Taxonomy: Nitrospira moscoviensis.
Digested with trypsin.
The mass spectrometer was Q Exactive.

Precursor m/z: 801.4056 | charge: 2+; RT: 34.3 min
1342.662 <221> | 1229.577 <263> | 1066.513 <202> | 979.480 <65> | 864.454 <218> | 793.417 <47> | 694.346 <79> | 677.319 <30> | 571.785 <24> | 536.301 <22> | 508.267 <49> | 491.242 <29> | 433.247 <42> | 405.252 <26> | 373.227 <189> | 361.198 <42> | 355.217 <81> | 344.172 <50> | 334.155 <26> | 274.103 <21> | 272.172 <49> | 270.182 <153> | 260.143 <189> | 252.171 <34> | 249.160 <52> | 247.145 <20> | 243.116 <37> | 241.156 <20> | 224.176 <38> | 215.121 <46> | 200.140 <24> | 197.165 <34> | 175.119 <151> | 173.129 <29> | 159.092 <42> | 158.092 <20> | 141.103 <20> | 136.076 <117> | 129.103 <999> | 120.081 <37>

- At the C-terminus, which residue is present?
  R (arginine).

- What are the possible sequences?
  1. MKLYSDAVWFWR [almost certain]

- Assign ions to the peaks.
  * 120.081 = F immonium
* 136.076 = Y immonium
* 158.092 = y1-NH3
* 159.092 = W immonium
* 175.119 = y1
* 243.116 = b2-NH3
* 260.143 = b2
* 274.103 = SDA internal
* 334.155 = WF internal
* 344.172 = y2-NH3
* 355.217 = b3-H2O
* 361.198 = y2
* 373.227 = b3
* 405.252 = KLY internal
* 491.242 = y3-NH3
* 508.267 = y3
* 677.319 = y4-NH3
* 694.346 = y4
* 793.417 = y5
* 864.454 = y6
* 979.480 = y7
* 1066.513 = y8
* 1229.577 = y9
* 1342.662 = y10

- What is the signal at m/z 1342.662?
  The identity of the m/z 1342.662 peak is y10: the last 10 residues (LYSDAVWFWR), charge 1+.

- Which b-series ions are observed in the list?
  b2 and b3.

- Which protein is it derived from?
  Putative Cytochrome c (NITMOv2_0731, A0A0K2G980), residues 101 to 112.